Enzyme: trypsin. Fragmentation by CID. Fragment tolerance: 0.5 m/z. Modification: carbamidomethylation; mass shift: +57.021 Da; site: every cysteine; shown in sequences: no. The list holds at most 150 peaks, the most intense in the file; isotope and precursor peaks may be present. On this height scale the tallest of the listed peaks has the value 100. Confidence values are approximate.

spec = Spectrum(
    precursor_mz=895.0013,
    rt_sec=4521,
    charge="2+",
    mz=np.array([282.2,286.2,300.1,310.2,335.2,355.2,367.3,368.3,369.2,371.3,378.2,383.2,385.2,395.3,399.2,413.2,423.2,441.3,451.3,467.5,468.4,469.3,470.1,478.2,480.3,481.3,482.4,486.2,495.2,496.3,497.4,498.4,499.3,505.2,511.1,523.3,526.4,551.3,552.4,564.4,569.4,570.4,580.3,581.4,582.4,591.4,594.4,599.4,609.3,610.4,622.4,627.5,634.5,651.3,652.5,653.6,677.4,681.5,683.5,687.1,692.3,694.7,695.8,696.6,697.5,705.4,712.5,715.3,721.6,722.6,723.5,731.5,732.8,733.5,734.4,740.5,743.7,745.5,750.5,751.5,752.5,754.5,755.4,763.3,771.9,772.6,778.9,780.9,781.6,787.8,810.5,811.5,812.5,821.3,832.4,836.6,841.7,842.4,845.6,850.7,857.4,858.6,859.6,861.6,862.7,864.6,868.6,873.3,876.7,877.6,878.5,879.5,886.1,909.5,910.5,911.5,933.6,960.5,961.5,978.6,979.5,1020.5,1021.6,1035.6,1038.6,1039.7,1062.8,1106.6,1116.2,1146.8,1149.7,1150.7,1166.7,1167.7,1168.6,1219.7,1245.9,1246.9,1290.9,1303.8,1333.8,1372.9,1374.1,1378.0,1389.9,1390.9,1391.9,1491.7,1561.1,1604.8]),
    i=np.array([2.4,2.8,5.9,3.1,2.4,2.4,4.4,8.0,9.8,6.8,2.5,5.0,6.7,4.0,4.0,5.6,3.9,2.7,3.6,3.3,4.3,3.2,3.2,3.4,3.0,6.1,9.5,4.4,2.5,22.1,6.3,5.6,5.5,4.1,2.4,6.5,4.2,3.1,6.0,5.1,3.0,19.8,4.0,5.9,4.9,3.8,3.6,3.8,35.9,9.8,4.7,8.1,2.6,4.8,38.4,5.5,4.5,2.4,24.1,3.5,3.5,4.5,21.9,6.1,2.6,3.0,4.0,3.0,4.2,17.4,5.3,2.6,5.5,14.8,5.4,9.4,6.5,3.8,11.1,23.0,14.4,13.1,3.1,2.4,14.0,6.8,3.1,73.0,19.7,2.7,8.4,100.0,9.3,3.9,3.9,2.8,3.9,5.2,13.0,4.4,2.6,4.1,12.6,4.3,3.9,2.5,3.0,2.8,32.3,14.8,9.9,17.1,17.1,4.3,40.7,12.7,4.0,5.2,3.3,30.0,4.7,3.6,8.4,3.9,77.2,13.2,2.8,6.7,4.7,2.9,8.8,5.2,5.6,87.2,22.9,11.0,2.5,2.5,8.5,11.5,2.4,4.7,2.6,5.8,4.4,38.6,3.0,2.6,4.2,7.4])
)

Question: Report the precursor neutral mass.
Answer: 1787.988 Da; that is (m/z − 1.00728) times 2.

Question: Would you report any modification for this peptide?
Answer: Yes, the peptide bears a heavy SILAC label on K6 and a heavy SILAC label on R17.

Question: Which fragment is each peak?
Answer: y4+ at 499.3, y5+ at 570.4, y6+ at 683.5, y7+ at 754.5, y8+ at 811.5, y9+ at 910.5, y10+ at 1038.6, y11+ at 1167.7, y12+ at 1303.8, y12++ at 652.5, y13+ at 1390.9, y15++ at 780.9, y16++ at 845.6, b3+ at 286.2, b4+ at 399.2, b5+ at 486.2, b6+ at 622.4, b7+ at 751.5, b8+ at 879.5, b9+ at 978.6, b10+ at 1035.6, b11+ at 1106.6, b12+ at 1219.7, b13+ at 1290.9, y3-NH3+ at 395.3, y4-H2O+ at 481.3, y4-NH3+ at 482.4, y10-NH3+ at 1021.6, y11-H2O+ at 1149.7, y13-H2O+ at 1372.9, b5-H2O+ at 468.4, b7-H2O+ at 733.5, b9-H2O+ at 960.5, a4+ at 371.3, a6+ at 594.4, parent-H2O++ at 886.1, y7+ 13C at 755.4, y8+ 13C at 812.5, y9+ 13C at 911.5, b9+ 13C at 979.5, y10+ 13C at 1039.7, y11+ 13C at 1168.6, y13-H2O+ 13C at 1374.1, y13+ 13C at 1391.9

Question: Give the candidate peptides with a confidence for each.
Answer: VEGISK[+8.0142]EQVGALASNIR[+10.0083] 99%

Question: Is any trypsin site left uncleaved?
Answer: No site was missed.

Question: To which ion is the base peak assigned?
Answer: What appears at m/z 811.5 is y8+, namely the last 8 residues (GALASNIR), charge 1+.

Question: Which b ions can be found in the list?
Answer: b3, b4, b5, b6, b7, b8, b9, b10, b11, b12 and b13.

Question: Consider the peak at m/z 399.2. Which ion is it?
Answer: m/z: 399.2 | Ion: b4+ | Description: the first 4 residues (VEGI), charge 1+